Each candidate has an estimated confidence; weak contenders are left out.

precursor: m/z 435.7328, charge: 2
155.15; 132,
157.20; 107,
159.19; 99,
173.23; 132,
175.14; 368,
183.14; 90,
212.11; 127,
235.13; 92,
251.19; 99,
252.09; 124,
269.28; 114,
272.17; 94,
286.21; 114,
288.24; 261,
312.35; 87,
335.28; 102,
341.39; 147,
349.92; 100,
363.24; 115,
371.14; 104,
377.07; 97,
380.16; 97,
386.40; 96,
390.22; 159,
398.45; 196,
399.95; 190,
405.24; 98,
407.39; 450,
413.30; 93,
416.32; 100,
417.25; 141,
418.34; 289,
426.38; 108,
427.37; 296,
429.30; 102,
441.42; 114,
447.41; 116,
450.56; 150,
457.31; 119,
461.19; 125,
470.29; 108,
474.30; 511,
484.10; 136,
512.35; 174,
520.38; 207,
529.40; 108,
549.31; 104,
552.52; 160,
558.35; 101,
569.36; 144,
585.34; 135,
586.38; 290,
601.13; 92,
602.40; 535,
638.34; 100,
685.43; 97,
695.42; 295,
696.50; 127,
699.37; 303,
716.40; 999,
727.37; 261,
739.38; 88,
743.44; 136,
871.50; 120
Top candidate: GPNQWIR
How sure: 99%
Could also be: none
Molecular formula: C39H59N13O10
Calculated monoisotopic mass: 869.4508 Da
Mass error: +0.3 ppm
Matched intensity: 39%
Cleavages seen: 6 of 6
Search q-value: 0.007
Protein: Pyruvate dehydrogenase E1 component subunit alpha (PDHA1, A0A6J0TCX5)
Position in protein: 389-395
Taxon: Pogona vitticeps
Precursor neutral mass: 869.451 Da
Order taken from the database: none
Fragment assignments: b2 (155.15) | immonium W (159.19) | y1 (175.14) | b3-H2O (251.19) | b3-NH3 (252.09) | b3 (269.28) | y2 (288.24) | b4-NH3 (380.16) | y6^2 (407.39) | y3-NH3 (457.31) | y3 (474.30) | y4-NH3 (585.34) | y4 (602.40) | y5-NH3 (699.37) | y5 (716.40)

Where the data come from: Derived from Pogona vitticeps. The study profiles transcriptome and proteome changes across the hibernation season in a reptile, the central bearded dragon. Brain, heart and skeletal muscle were taken from three male animals per time point; proteomics compared late hibernation with 2 months post-arousal using label-free quantification. Proteins were cut into peptides with trypsin. Mass spectrometer used: Orbitrap Fusion Lumos. Fragment m/z values are accurate only to about 0.5.